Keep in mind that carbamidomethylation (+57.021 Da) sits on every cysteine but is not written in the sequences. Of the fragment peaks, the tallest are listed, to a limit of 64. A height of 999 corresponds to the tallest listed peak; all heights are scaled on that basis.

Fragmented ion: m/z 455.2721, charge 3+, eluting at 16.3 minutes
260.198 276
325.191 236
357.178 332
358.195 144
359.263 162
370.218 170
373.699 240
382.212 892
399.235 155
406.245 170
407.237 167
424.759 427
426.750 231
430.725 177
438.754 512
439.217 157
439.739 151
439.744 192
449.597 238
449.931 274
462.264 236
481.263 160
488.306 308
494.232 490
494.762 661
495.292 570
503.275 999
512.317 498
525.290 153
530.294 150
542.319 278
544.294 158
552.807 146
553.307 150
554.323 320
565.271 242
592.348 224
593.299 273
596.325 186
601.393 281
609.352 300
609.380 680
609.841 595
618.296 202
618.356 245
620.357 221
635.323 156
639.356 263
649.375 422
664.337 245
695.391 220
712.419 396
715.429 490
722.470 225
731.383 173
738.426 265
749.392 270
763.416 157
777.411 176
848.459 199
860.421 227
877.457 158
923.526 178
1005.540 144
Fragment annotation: 503.275 -> b(9)++, 382.212 -> b(7)++, 494.762 -> b(9)-NH3++, 609.841 -> y(11)-NH3++, 495.292 -> b(5)-NH3+, 438.754 -> b(8)++, 512.317 -> b(5)+, 494.232 -> internal-HNIE, 715.429 -> y(6)+, 649.375 -> b(6)+, 357.178 -> internal-NIE, 554.323 -> y(10)++, 488.306 -> y(4)+, 609.352 -> b(11)++, 601.393 -> y(5)+, 260.198 -> y(2)+, 449.931 -> precursor-NH3+++ M+1, 618.356 -> y(11)++, 373.699 -> b(7)-NH3++, 449.597 -> precursor-NH3+++, 325.191 -> b(6)++, 462.264 -> y(8)++, 426.750 -> y(7)++, 923.526 -> y(8)+, 359.263 -> y(3)+, 544.294 -> b(10)-NH3++, 763.416 -> b(7)+, 553.307 -> b(10)++ M+1, 552.807 -> b(10)++, 1005.540 -> b(9)+
Best match: KQAIAHNIEVIK (prob. 99%)
Modified residues: none
Formula: C61H106N18O17
Monoisotopic mass: 1362.7983 Da
Precursor error: -2.8 ppm
Measured neutral mass: 1362.794 Da

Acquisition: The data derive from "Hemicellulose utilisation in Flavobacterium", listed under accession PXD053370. The origin of the sample is Flavobacterium sp. F52. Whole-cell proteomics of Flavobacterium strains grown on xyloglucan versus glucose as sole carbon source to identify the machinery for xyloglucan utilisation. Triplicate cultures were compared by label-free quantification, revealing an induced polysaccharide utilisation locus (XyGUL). Recorded for this sample: material: whole cells; medium: minimal A medium with glucose. Enzymatic digestion was performed using trypsin. Data were collected on Orbitrap Fusion.